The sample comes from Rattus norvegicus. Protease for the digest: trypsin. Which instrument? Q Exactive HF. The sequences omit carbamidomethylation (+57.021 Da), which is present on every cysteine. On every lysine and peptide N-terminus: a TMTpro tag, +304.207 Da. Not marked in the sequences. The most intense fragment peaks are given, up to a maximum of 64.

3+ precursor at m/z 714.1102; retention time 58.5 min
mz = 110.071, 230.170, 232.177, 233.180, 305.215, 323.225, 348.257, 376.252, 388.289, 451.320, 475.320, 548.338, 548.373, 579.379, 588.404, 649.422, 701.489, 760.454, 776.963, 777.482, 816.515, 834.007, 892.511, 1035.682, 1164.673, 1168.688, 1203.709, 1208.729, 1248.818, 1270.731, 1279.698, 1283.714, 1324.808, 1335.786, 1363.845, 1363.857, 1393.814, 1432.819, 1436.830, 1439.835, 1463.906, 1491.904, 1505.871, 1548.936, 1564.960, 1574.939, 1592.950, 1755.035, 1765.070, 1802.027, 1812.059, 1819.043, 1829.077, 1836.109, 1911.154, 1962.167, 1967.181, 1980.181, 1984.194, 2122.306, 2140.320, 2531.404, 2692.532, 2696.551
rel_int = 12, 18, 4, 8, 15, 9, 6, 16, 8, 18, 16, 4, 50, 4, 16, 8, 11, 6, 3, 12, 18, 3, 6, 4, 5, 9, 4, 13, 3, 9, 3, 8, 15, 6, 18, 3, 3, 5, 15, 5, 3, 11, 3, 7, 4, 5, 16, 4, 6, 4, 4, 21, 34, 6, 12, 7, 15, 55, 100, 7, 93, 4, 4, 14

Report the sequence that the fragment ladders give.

The precursor's neutral mass is 2139.309 Da, given m/z 714.1102 and charge 3+.

y series, reading in from the C-terminus, initial value water plus a proton (19.018):
y1 451.320: +432.302 = K(+304.21)
y2 548.373: +97.053 = P
y3 649.422: +101.049 = T
y4 777.482: +128.060 = Q
y5 892.511: +115.029 = D
y6 1324.808: +432.297 = K(+304.21)
y7 1439.835: +115.027 = D
y? 1765.070: +325.235 = a gap, not read here
Final y -> MH+: 375.25 = A with the terminal +304.21

The b-ion series, read from the N-terminus, with a start of 1.007 (one proton):
b1 376.252: +375.245 = A with the terminal +304.21
b2 475.320: +99.068 = V
b3 588.404: +113.084 = L/I
b4 701.489: +113.085 = L/I
b5 816.515: +115.026 = D
b6 1248.818: +432.303 = K(+304.21)
b7 1363.845: +115.027 = D
b8 1491.904: +128.059 = Q
b9 1592.950: +101.046 = T
Remaining mass between the last b ion and MH+ - H2O: 529.36 = a gap that fits K(+304.21) + P (order open)

The peptide matched here is AVLIDKDQTPK; its mass is calculated as 2139.308 Da. The ladders do not distinguish L from I.

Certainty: high
Marked peaks: 451.320 y1 | 548.373 y2 | 649.422 y3 | 777.482 y4 | 892.511 y5 | 1324.808 y6 | 1439.835 y7 | 776.963 y8++ | 1765.070 y10 | 376.252 b1 | 475.320 b2 | 588.404 b3 | 701.489 b4 | 816.515 b5 | 1248.818 b6 | 1363.845 b7 | 1491.904 b8 | 1592.950 b9 | 760.454 y4-NH3 | 1574.939 b9-H2O | 348.257 a1 | 1463.906 a8 | 1564.960 a9 | 2140.320 precursor | 305.215 cleaved tag